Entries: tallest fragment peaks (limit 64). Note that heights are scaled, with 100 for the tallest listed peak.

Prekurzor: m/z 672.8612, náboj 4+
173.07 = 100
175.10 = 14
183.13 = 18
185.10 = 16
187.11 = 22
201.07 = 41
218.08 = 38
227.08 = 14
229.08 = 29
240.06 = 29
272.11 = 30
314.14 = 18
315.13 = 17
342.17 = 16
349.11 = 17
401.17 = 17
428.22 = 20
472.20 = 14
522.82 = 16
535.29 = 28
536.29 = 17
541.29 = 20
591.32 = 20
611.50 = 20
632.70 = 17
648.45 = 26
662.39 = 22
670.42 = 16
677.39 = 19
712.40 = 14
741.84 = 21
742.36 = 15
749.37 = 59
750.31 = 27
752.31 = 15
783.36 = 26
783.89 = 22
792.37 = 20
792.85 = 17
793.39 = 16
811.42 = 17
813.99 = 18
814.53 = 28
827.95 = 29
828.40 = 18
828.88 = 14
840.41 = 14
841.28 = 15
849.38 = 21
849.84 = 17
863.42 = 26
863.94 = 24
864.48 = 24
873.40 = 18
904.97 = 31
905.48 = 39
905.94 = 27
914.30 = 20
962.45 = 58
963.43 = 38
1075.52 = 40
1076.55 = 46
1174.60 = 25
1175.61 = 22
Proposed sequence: LREEKDRLLAEETAATISAIEAMK
Confidence in the match: high, 90%
Mods: none | Molecular formula: C114H198N32O40S | Precursor mass error: -0.3 ppm | Bond coverage: 10 of 23 | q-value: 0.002 | Source protein: Myosin phosphatase Rho-interacting protein (MPRIP, Q6WCQ1) | Position in protein: 753-776 | Organism: Homo sapiens | Measured neutral mass: 2687.416 Da | Order taken from the database: L1-E11, I20-E21, A22-K24
Explained peaks:
175.10	y3²⁺
349.11	y3
591.32	y5
662.39	y6
677.39	b11²⁺
741.84	b12²⁺
749.37	y7
750.31	y7 13C
792.37	b13²⁺
827.95	b14²⁺
863.42	b15²⁺
904.97	b16-H2O²⁺
914.30	b16²⁺

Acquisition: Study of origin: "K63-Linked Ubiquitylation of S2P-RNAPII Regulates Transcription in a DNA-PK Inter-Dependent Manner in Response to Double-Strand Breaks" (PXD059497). Species: Homo sapiens. Sample conditions: strain: U2OS; material: cell lysate immunoprecipitate; treatment: neocarzinostatin; time: 2 h; antibody: control IgG; extract: immunoprecipitation, on-bead digestion. Cleavage enzyme: trypsin. The instrument in this experiment was Orbitrap Fusion Lumos; ions were fragmented by HCD. MS2 resolution: low (0.5 m/z tolerance).